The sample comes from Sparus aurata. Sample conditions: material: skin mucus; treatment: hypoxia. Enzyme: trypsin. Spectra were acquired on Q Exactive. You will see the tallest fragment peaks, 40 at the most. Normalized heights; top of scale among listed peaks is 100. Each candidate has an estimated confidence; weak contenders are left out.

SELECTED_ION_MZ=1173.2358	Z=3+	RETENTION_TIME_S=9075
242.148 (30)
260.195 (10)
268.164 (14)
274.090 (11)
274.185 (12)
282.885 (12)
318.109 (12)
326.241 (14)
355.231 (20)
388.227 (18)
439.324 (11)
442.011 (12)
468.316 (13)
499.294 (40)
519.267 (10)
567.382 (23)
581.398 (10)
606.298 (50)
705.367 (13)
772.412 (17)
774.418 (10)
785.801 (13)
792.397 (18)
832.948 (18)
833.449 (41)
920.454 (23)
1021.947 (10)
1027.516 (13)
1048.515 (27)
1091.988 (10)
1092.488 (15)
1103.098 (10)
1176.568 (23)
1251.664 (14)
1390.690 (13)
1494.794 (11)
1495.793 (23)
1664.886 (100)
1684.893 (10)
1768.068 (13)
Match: MEGMLSGFQSDLSSISSEIQTLQQQSVSMNVR (confidence 90%)
Chemical formula: C145H241N41O54S3; Monoisotopic mass: 3516.6535 Da; Explained intensity: 29%; Bond coverage: 11 of 31; Protein: Vacuolar protein sorting-associated protein 52 homolog (VPS52, A0A671TMC8); Residues: 118-149; Protein's organism: Sparus aurata; Neutral mass: 3516.686 Da; Order not fixed by the main ion series: M1-G3, M4-Q20, T21-L22, V31-R32
Ions assigned: {"274.185": "y2", "388.227": "y3", "519.267": "y4", "606.298": "y5", "705.367": "y6", "792.397": "y7", "920.454": "y8", "1048.515": "y9", "1176.568": "y10", "1390.690": "y12", "318.109": "b3"}